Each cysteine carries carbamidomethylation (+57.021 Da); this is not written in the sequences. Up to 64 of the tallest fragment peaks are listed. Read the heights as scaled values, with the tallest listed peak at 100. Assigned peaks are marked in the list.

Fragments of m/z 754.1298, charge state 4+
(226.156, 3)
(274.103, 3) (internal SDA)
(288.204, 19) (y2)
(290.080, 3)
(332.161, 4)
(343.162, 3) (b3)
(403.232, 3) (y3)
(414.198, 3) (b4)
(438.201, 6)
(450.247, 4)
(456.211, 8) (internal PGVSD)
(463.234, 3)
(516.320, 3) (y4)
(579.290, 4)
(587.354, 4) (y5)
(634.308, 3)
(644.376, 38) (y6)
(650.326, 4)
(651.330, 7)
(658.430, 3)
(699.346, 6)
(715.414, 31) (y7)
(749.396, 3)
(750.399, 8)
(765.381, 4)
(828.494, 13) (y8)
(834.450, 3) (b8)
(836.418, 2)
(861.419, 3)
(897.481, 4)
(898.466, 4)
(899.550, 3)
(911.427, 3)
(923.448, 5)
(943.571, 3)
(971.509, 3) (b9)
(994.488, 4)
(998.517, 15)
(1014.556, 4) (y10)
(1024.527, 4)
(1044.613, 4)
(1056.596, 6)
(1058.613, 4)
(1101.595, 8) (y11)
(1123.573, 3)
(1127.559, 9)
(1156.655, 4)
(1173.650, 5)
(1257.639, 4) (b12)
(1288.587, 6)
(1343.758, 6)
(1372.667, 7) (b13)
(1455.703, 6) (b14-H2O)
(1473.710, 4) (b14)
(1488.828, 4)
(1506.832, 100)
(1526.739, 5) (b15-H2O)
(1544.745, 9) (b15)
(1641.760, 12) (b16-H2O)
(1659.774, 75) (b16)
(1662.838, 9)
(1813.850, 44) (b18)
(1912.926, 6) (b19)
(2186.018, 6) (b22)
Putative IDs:
- NDIALHVAHTNADTADPGVSDALAGALDLR 0.99
Backbone bonds with an ion: 19 of 29
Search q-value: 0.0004
From protein: GTP cyclohydrolase 1 type 2 homolog (SRIMR7_28880, A0ABY3Z816)
Position in protein: 92-121
Taxon: Streptomyces rimosus
Stretches of unproven order: N1-I3, L5-A8, T10-A12, P17-G18, D21-A22, L29-R30

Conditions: Organism(s): Streptomyces rimosus subsp. rimosus. Sample details: material: cells. The protein sample was treated with trypsin for digestion. Recorded on Q Exactive HF. Fragment peaks have been charge-reduced to 1+ wherever their charge could be determined.